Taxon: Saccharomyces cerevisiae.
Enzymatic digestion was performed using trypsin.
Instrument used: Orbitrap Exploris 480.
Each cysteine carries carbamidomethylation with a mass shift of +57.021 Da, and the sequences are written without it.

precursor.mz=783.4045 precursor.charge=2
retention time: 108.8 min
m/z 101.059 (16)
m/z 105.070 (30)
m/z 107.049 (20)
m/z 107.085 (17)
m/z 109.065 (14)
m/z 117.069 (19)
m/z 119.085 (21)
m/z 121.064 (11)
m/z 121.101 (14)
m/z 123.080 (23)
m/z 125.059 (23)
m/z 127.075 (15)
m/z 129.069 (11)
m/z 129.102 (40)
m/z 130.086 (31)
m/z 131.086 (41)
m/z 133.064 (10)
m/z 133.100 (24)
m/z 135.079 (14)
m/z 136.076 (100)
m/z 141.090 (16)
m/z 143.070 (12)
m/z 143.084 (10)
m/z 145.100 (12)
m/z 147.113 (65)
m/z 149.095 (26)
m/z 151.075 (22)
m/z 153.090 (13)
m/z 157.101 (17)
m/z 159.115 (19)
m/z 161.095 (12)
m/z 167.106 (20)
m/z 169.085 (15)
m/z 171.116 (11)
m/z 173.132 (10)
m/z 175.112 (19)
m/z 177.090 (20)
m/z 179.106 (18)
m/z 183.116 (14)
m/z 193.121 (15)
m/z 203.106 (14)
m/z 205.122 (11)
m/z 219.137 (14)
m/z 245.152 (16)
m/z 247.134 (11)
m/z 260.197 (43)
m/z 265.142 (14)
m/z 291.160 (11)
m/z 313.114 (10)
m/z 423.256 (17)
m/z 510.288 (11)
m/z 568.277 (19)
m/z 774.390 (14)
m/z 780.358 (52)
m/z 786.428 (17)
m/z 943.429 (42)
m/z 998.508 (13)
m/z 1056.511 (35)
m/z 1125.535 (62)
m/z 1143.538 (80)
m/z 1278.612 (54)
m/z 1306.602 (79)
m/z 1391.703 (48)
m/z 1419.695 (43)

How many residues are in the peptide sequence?
13 amino acid residues.

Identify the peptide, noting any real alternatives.
1. [-17.0265]-QSNVRPDYLSYLK	secure, 99%

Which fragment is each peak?
y1 = 147.113; y2 = 260.197; y3 = 423.256; y4 = 510.288; y6 = 786.428; y8 = 998.508; b3 = 313.114; b5 = 568.277; b7 = 780.358; b8 = 943.429; b9 = 1056.511; b10 = 1143.538; b11 = 1306.602; b12 = 1419.695; y1-H2O = 129.102; y1-NH3 = 130.086; b10-H2O = 1125.535; a11 = 1278.612; precursor-H2O 2+ = 774.390; Y immonium = 136.076

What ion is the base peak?
The annotation at m/z 136.076 is Y immonium, which stands for the immonium ion of tyrosine.

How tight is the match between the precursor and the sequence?
Error in ppm: +3.8 (calculated m/z 783.4016).

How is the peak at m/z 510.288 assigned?
Ion: y4. m/z: 510.288. Corresponds to the last 4 residues (SYLK), charge 1+.